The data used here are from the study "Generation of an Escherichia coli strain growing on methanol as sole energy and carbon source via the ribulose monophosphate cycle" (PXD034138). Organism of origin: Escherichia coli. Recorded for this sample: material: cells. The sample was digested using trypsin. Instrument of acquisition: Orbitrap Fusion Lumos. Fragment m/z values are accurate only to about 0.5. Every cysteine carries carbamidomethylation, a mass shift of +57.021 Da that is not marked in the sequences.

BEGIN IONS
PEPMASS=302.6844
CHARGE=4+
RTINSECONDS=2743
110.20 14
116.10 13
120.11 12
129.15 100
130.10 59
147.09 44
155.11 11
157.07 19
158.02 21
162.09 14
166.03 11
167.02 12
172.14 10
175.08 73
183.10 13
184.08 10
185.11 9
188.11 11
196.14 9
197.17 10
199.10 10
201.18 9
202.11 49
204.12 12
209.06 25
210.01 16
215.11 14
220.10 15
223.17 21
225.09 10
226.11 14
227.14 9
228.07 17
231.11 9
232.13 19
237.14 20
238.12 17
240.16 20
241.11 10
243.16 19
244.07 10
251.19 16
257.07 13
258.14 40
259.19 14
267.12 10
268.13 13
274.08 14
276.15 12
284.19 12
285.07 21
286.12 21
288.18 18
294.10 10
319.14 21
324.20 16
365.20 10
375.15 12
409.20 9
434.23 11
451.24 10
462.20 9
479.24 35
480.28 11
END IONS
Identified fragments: 147.09 [y1] | 276.15 [y2] | 243.16 [b2] | 479.24 [b4] | 129.15 [y1-H2O] | 110.20 [Imm-H] | 480.28 [b4 13C]
Rank 1: NKVHIINLEK, probability 0.99
PTMs: none | Molecular formula: C54H94N16O15 | Theoretical neutral mass: 1206.7085 Da | Mass error: +0.0 ppm | Explained intensity: 20% | Bonds covered: 4 of 9 | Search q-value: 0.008 | Organism: Escherichia coli | Neutral mass: 1206.708 Da